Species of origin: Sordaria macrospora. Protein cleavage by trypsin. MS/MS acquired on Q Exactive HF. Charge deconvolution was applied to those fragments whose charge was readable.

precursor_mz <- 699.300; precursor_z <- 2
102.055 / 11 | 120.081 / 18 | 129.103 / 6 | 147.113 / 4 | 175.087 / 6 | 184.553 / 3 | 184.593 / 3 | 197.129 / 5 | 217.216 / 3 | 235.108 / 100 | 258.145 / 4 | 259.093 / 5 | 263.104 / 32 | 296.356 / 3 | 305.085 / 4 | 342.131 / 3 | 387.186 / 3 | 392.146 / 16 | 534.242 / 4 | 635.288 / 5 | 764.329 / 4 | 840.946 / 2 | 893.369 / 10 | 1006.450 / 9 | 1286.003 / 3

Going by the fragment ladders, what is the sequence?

Neutral precursor mass: 1396.585 Da, from m/z 699.300 at charge 2+.

The y series is read from the C-terminus and starts from water plus a proton (19.018):
y1 147.113: +128.095 = K
y(n) 534.242: +387.129 = an unread stretch
y(n) 635.288: +101.046 = T
y(n) 764.329: +129.041 = E
y(n) 893.369: +129.040 = E
y(n) 1006.450: +113.081 = L/I
The whole peptide (MH+) lies 391.14 above the last y ion, matching an unread stretch

b ions in order from the N-terminus, measured from a proton (1.007):
b2 263.104: +262.097 = a gap (could be D + F, or M + M, in either order)
b3 392.146: +129.042 = E

These singly charged ions give only part of the sequence: [gap 262.097]ELEET[gap 387.129]K. L stands for leucine or isoleucine, which have the same mass.

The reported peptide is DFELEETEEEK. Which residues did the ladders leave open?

262.097: DF, 262.095 by calculation
387.129: EEE, 387.128 by calculation
Calculated mass 1396.588 Da; observed 1396.585 Da.

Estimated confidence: 99%
Ion assignments: 235.108 a2; 263.104 b2; 120.081 imm F; 392.146 b3; 102.055 imm E; 893.369 y7; 1006.450 y8; 129.103 y1-H2O; 635.288 y5; 259.093 internal EE; 258.145 y2-H2O; 147.113 y1; 764.329 y6; 534.242 y4; 387.186 y3-H2O